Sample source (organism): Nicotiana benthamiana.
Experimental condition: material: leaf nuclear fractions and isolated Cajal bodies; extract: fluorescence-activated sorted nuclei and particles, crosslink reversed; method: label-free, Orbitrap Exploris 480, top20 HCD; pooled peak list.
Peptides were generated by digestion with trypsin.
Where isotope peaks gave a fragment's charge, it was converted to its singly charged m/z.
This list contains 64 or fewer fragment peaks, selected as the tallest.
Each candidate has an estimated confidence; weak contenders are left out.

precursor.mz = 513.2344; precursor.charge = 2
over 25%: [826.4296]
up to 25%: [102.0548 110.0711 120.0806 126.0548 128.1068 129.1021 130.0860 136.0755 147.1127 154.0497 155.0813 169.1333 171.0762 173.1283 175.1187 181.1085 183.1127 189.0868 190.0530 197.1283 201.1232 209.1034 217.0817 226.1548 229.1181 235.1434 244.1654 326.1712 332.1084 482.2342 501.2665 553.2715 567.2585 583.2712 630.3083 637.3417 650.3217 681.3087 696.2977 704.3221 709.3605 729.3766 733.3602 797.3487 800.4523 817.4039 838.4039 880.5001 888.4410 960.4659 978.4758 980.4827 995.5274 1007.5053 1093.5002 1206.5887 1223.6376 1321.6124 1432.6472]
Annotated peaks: a1 (102.0548), y1-H2O (129.1021), y1-NH3 (130.0860), y1 (147.1127), a2 (201.1232), b2 (229.1181), y4 (567.2585), y5 (696.2977), y6 (797.3487)
Proposed peptide: EVTEWM(ox)SK
Certainty: fairly high, 90%
Modified residues: oxidation on M6; Chemical formula: C44H68N10O16S; Calculated mass: 1024.4535 Da; Precursor error: +0.7 ppm; Precursor neutral mass: 1024.454 Da; Order not shown by the fragments: E1-V2, W5-S7